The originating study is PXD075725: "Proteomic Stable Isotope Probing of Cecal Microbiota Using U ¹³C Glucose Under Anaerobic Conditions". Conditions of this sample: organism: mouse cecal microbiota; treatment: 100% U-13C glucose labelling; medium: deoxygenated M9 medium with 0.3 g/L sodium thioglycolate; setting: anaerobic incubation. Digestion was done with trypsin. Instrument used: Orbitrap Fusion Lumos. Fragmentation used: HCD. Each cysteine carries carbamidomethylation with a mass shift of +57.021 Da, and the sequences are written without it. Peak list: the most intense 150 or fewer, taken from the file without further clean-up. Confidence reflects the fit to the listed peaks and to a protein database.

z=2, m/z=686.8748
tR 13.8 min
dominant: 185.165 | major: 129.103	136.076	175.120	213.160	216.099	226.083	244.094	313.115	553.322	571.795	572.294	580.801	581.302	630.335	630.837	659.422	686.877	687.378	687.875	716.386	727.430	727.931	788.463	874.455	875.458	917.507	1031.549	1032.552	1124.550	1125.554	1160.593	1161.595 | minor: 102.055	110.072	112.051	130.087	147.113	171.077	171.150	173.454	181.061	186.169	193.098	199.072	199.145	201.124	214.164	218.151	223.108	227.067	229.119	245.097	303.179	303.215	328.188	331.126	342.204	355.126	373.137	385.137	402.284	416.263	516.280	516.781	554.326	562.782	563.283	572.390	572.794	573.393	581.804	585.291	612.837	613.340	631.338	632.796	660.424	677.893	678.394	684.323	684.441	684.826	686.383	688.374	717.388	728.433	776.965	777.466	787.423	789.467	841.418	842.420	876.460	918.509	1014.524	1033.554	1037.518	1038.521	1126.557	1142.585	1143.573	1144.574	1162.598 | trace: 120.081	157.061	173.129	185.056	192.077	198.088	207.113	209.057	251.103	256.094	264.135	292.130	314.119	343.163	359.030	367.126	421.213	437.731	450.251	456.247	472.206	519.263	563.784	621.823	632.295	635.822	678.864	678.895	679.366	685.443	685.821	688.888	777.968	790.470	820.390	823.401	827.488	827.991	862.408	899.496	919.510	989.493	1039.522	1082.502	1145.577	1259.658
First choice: IVENEESGLVKR
Probability: 99%
Mods: none; Molecular formula: C58H101N17O21; Calculated monoisotopic mass: 1371.7358 Da; Explained intensity: 60%; Order not shown by the fragments: G8-L9
Labelled peaks: 185.165: a2; 213.160: b2; 1160.593: y10; 686.877: parent^2+; 244.094: internal-EN; 175.120: y1; 687.378: parent^2+ 13C; 659.422: y6; 1031.549: y9; 788.463: y7; 580.801: y10^2+; 1161.595: y10 13C; 630.335: y11^2+; 216.099: internal-EN-28; 226.083: internal-EN-18; 581.302: y10^2+ 13C; 630.837: y11^2+ 13C; 917.507: y8; 1032.552: y9 13C; 687.875: parent^2+ 13C2; 571.795: y10-18^2+; 572.294: y10-18^2+ 13C; 789.467: y7 13C; 660.424: y6 13C; 1143.573: y10-17; 572.390: y5; 186.169: a2 13C; 516.280: y9^2+; 1162.598: y10 13C2; 102.055: immonium E; 918.509: y8 13C; 303.215: y2; 342.204: b3; 229.119: internal-VE; 402.284: y3; 516.781: y9^2+ 13C; 572.794: y10-18^2+ 13C2; 201.124: internal-VE-28; 1033.554: y9 13C2; 1144.574: y10-17 13C; 581.804: y10^2+ 13C2; 688.374: parent^2+ 13C3; 1142.585: y10-18; 573.393: y5 13C; 631.338: y11^2+ 13C2; 373.137: internal-ENE; 355.126: internal-ENE-18; 245.097: internal-EN 13C; 214.164: b2 13C; 1014.524: y9-17; 585.291: b5; 1259.658: y11; 790.470: y7 13C2; 450.251: y8-18^2+; 1145.577: y10-17 13C2; 472.206: internal-VENE; 456.247: b4; 919.510: y8 13C2; 621.823: y11-17^2+; 343.163: internal-VEN; 899.496: y8-18